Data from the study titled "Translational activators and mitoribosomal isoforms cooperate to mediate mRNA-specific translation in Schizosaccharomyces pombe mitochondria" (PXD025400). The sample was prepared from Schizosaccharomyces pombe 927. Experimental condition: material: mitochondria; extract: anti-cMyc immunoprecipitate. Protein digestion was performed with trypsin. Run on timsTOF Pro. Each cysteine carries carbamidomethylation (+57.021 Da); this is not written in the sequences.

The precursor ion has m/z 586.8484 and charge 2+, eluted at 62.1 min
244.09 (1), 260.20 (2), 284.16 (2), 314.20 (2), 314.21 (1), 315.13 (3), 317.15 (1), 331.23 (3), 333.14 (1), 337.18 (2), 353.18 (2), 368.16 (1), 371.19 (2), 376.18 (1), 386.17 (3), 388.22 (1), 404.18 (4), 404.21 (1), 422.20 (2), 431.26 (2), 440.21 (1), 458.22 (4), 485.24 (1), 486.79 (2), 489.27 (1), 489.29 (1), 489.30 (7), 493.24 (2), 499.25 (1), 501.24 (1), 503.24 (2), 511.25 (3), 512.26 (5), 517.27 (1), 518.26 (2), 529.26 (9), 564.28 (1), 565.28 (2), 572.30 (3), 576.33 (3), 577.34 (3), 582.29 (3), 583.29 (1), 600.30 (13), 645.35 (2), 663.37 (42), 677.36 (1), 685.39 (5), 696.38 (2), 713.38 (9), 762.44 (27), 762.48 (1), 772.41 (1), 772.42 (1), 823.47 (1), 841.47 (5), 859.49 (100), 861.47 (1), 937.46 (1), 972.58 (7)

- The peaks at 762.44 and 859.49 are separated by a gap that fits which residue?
  A gap of 97.05 fits proline (P), residue mass 97.05.

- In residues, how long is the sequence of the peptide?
  A total of 12 residues.

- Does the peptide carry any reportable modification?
  No, nothing to report.

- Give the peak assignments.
  260.20 = y2 +LK, 331.23 = y3 +A, 489.30 = y5 +SA, 663.37 = y7 +SS, 762.44 = y8 +V, 859.49 = y9 +P, 972.58 = y10 +I, 486.79 = y10²⁺, 314.20 = b3 +SII, 645.35 = y7-H2O, 841.47 = y9-H2O, 317.15 = internal SSAA, 333.14 = internal SSSA, 371.19 = internal PVSS, 458.22 = internal PVSSS, 529.26 = internal PVSSSA

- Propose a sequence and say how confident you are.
  SIIPVSSSAALK (high)

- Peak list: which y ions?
  y2, y3, y5, y7, y8, y9 and y10.

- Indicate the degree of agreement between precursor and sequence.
  Expected m/z 586.8479; deviation +0.9 ppm.